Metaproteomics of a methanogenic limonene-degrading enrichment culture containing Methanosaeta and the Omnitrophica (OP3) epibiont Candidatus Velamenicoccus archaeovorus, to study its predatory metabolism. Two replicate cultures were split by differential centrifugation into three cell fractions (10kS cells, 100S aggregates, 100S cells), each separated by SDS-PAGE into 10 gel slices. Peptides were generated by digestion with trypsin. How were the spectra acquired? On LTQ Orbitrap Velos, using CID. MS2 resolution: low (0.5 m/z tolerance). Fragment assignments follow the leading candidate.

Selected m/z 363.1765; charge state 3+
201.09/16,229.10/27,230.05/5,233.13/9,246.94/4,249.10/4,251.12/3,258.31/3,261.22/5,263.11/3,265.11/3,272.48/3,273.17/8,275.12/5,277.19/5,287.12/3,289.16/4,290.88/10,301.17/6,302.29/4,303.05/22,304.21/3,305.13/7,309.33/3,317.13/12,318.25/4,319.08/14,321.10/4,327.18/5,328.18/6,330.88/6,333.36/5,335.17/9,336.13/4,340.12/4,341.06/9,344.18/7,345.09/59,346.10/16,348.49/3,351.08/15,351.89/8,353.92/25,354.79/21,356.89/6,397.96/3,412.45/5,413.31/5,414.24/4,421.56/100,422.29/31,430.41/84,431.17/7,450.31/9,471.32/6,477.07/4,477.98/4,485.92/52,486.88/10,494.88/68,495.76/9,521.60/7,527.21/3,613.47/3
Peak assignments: y2 at 261.22, y4 at 527.21, y7^2+ at 430.41, y8^2+ at 494.88, b2 at 229.10, a2 at 201.09
Call: VEQGFEHNK
Est. probability: 0.99
Calculated mass: 1086.5094 Da
Precursor error: -1.6 ppm
Intensity explained: 25%
Neutral mass: 1086.508 Da